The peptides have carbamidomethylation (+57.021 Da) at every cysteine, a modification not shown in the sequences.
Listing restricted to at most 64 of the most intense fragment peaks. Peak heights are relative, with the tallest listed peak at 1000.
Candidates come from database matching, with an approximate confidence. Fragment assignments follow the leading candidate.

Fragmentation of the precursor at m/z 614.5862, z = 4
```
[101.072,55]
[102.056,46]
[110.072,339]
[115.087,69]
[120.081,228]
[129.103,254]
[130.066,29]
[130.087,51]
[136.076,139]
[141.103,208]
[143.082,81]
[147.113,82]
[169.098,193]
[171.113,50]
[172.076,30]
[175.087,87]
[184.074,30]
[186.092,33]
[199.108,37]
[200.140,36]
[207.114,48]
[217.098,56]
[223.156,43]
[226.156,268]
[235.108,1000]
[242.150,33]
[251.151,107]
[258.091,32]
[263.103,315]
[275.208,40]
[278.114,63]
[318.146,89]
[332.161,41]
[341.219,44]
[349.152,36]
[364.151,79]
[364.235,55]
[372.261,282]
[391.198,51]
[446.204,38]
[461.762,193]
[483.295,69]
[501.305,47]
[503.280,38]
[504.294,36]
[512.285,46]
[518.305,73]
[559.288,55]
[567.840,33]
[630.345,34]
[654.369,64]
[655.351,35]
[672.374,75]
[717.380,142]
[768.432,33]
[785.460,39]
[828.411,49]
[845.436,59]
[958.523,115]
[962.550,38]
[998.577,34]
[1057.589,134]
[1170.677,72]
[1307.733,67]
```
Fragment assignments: 147.113 [y1], 275.208 [y2], 372.261 [y3], 501.305 [y4], 630.345 [y5], 717.380 [y6], 845.436 [y7], 958.523 [y8], 1057.589 [y9], 1170.677 [y10], 1307.733 [y11], 654.369 [y11²⁺], 962.550 [y16²⁺], 263.103 [b2], 364.151 [b3], 129.103 [y1-H2O], 130.087 [y1-NH3], 483.295 [y4-H2O], 242.150 [y4-H2O²⁺], 828.411 [y7-NH3], 235.108 [a2], 141.103 [internal-PA-CO], 169.098 [internal-PA], 171.113 [internal-TP-CO], 199.108 [internal-TP], 223.156 [internal-IH-CO], 226.156 [internal-PK], 251.151 [internal-IH], 278.114 [internal-YN], 332.161 [internal-PAY], 341.219 [internal-NLL], 349.152 [internal-AYN], 364.235 [internal-LIH], 391.198 [internal-YNL], 446.204 [internal-PAYN], 559.288 [internal-PAYNL], 672.374 [internal-PAYNLL], 101.072 [Imm-Q], 102.056 [Imm-E], 110.072 [Imm-H], 120.081 [Imm-F], 136.076 [Imm-Y]
Rank 1: DFTPAYNLLIHLVLQSEEPKK
Conf.: very high
Formula: C114H179N27O33
Calculated mass: 2454.3159 Da
Error: -0.1 ppm
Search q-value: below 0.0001
Protein's organism: Neurospora crassa
Precursor neutral mass: 2454.316 Da

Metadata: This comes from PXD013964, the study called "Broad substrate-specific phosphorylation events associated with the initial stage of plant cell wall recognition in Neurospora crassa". The sample analysed here came from Neurospora crassa. The sample: strain: FGSC 2489; genotype: wild type; medium: Vogel's salts, pre-grown on 2% sucrose; treatment: cellobiose; dose: 0.5%; time: 2 minute. Protease for the digest: trypsin. MS used: Q Exactive.